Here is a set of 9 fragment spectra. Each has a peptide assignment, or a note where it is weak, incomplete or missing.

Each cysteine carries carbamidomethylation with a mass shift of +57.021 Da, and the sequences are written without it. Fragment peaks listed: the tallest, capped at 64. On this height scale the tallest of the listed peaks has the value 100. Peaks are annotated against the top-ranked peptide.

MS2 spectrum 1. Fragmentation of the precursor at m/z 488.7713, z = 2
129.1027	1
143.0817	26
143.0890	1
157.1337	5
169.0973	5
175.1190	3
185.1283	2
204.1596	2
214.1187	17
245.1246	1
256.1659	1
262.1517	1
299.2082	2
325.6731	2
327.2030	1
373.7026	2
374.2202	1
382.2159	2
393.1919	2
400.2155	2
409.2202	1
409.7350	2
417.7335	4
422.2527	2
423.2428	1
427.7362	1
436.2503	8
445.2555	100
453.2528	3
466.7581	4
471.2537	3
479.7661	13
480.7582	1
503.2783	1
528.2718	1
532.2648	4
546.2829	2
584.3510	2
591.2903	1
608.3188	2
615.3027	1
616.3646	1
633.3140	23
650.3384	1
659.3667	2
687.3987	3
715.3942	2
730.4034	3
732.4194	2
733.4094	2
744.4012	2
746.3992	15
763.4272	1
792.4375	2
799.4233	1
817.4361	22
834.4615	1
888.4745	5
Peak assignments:
262.1517,y2 +RS
393.1919,y3 +M
650.3384,y5 +TR
325.6731,y5^2
763.4272,y6 +L
382.2159,y6^2
834.4615,y7 +A
417.7335,y7^2
453.2528,y8^2 +A
143.0817,b2 +AA
214.1187,b3 +A
327.2030,b4 +L
584.3510,b6 +TR
715.3942,b7 +M
436.2503,b8^2 +R
245.1246,y2-NH3
532.2648,y4-NH3
633.3140,y5-NH3
746.3992,y6-NH3
373.7026,y6-NH3^2
817.4361,y7-NH3
409.2202,y7-NH3^2
888.4745,y8-NH3
427.7362,b8-NH3^2
299.2082,a4
687.3987,a7
479.7661,prec-H2O^2
157.1337,AL-CO internal
185.1283,AL internal
256.1659,AAL internal
Shortlist: {"AAALTRMRS": "99%"}

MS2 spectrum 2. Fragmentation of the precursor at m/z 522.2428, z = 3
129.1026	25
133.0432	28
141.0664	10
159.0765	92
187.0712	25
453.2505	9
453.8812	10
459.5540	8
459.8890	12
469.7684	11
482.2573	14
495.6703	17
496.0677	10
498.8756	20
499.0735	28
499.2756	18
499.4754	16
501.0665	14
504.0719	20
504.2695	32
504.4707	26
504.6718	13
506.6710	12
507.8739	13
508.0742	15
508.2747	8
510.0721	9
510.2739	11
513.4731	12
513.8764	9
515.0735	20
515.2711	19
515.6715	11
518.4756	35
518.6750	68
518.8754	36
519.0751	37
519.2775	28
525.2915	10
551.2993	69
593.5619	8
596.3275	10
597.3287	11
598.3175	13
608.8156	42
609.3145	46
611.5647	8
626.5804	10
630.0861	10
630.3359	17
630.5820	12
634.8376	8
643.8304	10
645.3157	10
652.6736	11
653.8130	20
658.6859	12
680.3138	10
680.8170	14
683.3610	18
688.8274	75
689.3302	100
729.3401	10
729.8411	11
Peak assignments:
525.2915,y5
596.3275,y6 +A
683.3610,y7 +S
469.7684,y9^2 +RV
551.2993,y10^2 +Y
608.8156,y11^2 +D
688.8274,y12^2 +C
459.5540,y12^3
187.0712,b2 +DA
680.3138,y12-NH3^2
159.0765,a2
133.0432,imm C(cam)
459.8890,y12^3 iso1
597.3287,y6 iso1
609.3145,y11^2 iso1
680.8170,y12-NH3^2 iso1
689.3302,y12^2 iso1
Shortlist: {"DACDYRVSAHRAAA at M+2": "99%"}

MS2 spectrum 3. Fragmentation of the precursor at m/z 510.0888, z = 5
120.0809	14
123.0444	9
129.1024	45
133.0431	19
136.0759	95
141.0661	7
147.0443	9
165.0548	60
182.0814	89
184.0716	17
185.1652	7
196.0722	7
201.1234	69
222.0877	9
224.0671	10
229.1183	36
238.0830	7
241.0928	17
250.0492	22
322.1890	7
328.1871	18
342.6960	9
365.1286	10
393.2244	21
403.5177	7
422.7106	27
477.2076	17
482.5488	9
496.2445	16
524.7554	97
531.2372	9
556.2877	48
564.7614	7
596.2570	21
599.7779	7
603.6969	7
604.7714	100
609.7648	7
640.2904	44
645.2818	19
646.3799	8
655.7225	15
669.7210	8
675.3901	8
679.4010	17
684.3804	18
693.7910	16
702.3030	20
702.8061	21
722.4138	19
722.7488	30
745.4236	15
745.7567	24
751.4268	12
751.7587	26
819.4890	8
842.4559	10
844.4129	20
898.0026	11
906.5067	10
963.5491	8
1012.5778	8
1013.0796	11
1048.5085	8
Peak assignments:
182.0814,y1 +Y
229.1183,b2 +DI
328.1871,b3 +V
655.7225,b17^3
679.4010,b18^3 +A
722.4138,b19^3 +E
751.4268,b20^3 +S
201.1234,a2
136.0759,imm Y
722.7488,b19^3 iso1
751.7587,b20^3 iso1
Shortlist: {"DIVIKNLEKIKKPRSSN(deam)AESLY": "35%", "DIVIKN(deam)LEKIKKPRSSNAESLY": "35%", "something unlisted": "30%"}
Positional isomers that this scan does not fully resolve.

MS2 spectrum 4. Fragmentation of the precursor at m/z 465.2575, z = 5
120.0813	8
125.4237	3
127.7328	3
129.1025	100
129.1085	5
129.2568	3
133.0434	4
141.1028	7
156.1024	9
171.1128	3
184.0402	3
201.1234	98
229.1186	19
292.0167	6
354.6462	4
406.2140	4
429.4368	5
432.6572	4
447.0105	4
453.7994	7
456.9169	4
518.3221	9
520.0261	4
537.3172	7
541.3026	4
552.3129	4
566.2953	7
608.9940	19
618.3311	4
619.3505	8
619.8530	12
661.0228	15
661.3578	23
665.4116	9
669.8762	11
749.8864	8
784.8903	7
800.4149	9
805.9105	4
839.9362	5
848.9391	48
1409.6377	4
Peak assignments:
537.3172,y4
665.4116,y5 +K
453.7994,y7^2 +LK
518.3221,y8^2 +E
619.3505,y10^2 +SD
669.8762,y11^2 +T
749.8864,y12^2 +C
800.4149,y13^2 +T
848.9391,y14^2 +P
566.2953,y14^3
608.9940,y15^3 +K
661.0228,y17^3 +GV
229.1186,b2 +DI
129.1025,y1-H2O
661.3578,y11-NH3^2
839.9362,y14-H2O^2
201.1234,a2
171.1128,LG internal
133.0434,imm C(cam)
Shortlist: {"DILGVKPTCTSDELKKAYRK": "99%"}

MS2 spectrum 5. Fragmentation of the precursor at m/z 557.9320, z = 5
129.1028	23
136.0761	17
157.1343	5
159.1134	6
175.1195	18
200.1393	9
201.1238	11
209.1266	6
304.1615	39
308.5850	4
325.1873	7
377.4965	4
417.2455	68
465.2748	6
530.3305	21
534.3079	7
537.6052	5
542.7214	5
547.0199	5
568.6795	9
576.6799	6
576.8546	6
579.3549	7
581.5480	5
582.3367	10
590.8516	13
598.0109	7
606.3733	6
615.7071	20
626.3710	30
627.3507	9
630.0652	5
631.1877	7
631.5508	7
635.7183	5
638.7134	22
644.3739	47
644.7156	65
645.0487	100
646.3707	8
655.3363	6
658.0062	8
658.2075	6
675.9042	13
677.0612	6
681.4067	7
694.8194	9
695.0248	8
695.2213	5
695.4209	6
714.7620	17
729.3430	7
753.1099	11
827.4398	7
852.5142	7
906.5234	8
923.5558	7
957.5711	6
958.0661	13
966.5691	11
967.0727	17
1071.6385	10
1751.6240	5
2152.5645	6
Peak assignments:
175.1195,y1 +R
304.1615,y2 +E
417.2455,y3 +L
209.1266,y3^2
530.3305,y4 +I
644.3739,y5 +N
534.3079,b9^2
590.8516,b10^2 +I
626.3710,b11^2 +A
675.9042,b12^2 +V
615.7071,b16^3
966.5691,b17^2 +S
644.7156,b17^3
677.0612,b18^3 +P
1071.6385,b19^2 +L
714.7620,b19^3
627.3507,y5-NH3
582.3367,b10-NH3^2
957.5711,b17-H2O^2
201.1238,a2
325.1873,PLN internal
645.0487,b17^3 iso1
958.0661,b17-H2O^2 iso1
967.0727,b17^2 iso1
Shortlist: {"DIKKVKPEEIAVPRLQSPLNILER": "99%"}

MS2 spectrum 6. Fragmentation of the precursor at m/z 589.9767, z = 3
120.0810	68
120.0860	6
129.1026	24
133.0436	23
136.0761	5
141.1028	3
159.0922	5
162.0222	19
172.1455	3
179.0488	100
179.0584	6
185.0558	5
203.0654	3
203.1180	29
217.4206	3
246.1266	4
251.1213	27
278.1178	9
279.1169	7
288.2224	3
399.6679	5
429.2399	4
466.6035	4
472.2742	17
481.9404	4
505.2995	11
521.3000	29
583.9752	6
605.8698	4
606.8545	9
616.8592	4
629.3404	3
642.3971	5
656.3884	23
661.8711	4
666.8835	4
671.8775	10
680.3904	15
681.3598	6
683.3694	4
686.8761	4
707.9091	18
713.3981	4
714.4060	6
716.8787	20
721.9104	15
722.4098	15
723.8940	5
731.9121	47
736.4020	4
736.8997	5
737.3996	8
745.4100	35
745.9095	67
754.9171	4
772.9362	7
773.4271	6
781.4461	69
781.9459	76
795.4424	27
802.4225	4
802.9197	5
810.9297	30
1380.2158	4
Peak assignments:
179.0488,y1 +C
278.1178,y2 +V
745.4100,y12^2
810.9297,y13^2 +M
279.1169,b2 +FM
680.3904,b11^2
745.9095,b12^2 +M
795.4424,b13^2 +V
736.4020,y12-H2O^2
802.4225,y13-NH3^2
671.8775,b11-NH3^2
736.8997,b12-H2O^2
737.3996,b12-NH3^2
251.1213,a2
583.9752,prec-H2O^3
120.0810,imm F
133.0436,imm C(cam)
802.9197,y13-NH3^2 iso1
Shortlist: {"FMTNRLLARKQMVC": "90%"}

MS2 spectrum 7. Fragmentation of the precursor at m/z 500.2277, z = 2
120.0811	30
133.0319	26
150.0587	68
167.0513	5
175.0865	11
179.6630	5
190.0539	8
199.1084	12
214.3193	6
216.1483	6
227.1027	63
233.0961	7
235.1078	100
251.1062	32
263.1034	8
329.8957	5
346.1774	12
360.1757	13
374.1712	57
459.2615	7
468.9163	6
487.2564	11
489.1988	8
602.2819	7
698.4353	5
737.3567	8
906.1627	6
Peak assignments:
150.0587,y1 +M
251.1062,y2 +T
737.3567,y6
263.1034,b2 +DF
489.1988,b4 +PE
233.0961,y2-H2O
346.1774,y3-H2O
235.1078,a2
199.1084,PE-CO internal
227.1027,PE internal
374.1712,FPE internal
487.2564,PEFL internal
120.0811,imm F
Shortlist: {"DFPEFLTM": "99%"}

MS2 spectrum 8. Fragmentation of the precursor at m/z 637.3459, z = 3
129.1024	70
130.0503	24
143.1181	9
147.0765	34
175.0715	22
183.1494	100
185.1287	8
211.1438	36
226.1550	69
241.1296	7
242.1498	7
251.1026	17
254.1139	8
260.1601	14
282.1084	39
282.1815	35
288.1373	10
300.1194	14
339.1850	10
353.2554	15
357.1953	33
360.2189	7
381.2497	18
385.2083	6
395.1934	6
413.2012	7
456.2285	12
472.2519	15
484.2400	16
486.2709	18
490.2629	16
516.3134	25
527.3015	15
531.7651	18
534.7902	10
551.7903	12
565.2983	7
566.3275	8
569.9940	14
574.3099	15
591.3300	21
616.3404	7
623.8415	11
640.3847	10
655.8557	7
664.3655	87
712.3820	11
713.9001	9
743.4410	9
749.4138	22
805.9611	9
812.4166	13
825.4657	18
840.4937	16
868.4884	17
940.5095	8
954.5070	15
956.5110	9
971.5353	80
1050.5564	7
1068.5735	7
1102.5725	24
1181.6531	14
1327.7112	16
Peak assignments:
147.0765,y1 +Q
260.1601,y2 +L
516.3134,y4 +KQ
743.4410,y6 +NI
971.5353,y8 +PM
486.2709,y8^2
1102.5725,y9 +M
551.7903,y9^2
1327.7112,y11 +PK
664.3655,y11^2
713.9001,y12^2 +V
749.4138,y13^2 +A
805.9611,y14^2 +I
569.9940,y15^3 +P
300.1194,b3 +DSP
413.2012,b4 +I
484.2400,b5 +A
130.0503,y1-NH3
242.1498,y2-H2O
954.5070,y8-NH3
655.8557,y11-NH3^2
282.1084,b3-H2O
395.1934,b4-H2O
565.2983,b6-H2O
175.0715,a2
385.2083,a4
183.1494,PI-CO internal
185.1287,IA internal
211.1438,PI internal
226.1550,PK internal
282.1815,PIA internal
357.1953,PKM internal
381.2497,PIAV internal
456.2285,PMNI internal
712.3820,PMNIKQ internal
Shortlist: {"DSPIAVPKMPMNIKQLQ": "99%"}

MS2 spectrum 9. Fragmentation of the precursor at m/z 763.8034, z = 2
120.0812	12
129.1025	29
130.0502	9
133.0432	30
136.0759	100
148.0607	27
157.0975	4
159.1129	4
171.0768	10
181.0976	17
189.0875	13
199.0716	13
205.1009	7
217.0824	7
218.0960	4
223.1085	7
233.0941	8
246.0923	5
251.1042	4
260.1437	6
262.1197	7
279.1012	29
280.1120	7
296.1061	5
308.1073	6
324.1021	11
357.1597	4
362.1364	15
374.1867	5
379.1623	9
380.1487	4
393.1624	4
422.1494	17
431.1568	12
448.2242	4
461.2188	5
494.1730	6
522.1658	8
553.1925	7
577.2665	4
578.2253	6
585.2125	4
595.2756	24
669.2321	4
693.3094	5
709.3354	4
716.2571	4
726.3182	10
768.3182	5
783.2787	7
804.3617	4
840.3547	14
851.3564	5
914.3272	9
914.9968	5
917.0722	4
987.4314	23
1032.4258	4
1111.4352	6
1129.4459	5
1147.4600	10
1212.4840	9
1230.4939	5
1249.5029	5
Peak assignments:
148.0607,y1 +E
279.1012,y2 +M
595.2756,y5 +KST
726.3182,y6 +M
840.3547,y7 +N
987.4314,y8 +F
217.0824,b2 +ES
380.1487,b3 +Y
1147.4600,b9
130.0502,y1-H2O
577.2665,y5-H2O
199.0716,b2-H2O
362.1364,b3-H2O
522.1658,b4-H2O
669.2321,b5-H2O
783.2787,b6-H2O
914.3272,b7-H2O
1129.4459,b9-H2O
1230.4939,b10-H2O
189.0875,a2
205.1009,TM-CO internal
218.0960,NM-CO internal
223.1085,SY-CO internal
233.0941,TM internal
246.0923,NM internal
251.1042,SY internal
260.1437,MK internal
262.1197,FN internal
280.1120,CF-CO internal
296.1061,YC-CO internal
308.1073,CF internal
324.1021,YC internal
374.1867,NMK internal
393.1624,FNM internal
422.1494,CFN internal
448.2242,MKST internal
461.2188,NMKS internal
553.1925,CFNM internal
585.2125,YCFN internal
120.0812,imm F
133.0432,imm C(cam)
136.0759,imm Y
Shortlist: {"ESYCFNMKSTME": "99%"}

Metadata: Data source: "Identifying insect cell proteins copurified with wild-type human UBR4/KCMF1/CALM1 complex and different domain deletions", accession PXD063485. The sample was sourced from Trichoplusia ni. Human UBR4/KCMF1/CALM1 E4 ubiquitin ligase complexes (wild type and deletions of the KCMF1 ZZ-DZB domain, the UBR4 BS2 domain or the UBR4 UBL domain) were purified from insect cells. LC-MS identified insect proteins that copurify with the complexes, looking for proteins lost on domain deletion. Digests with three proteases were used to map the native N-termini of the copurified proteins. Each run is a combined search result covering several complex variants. Experimental condition: strain: High Five cells; material: purified recombinant human UBR4/KCMF1/CALM1 complex with copurified insect proteins; extract: HisTrap affinity and size-exclusion purification. Digestion enzyme: Asp-N. The spectra come from Orbitrap Exploris 480, and fragmentation was by HCD.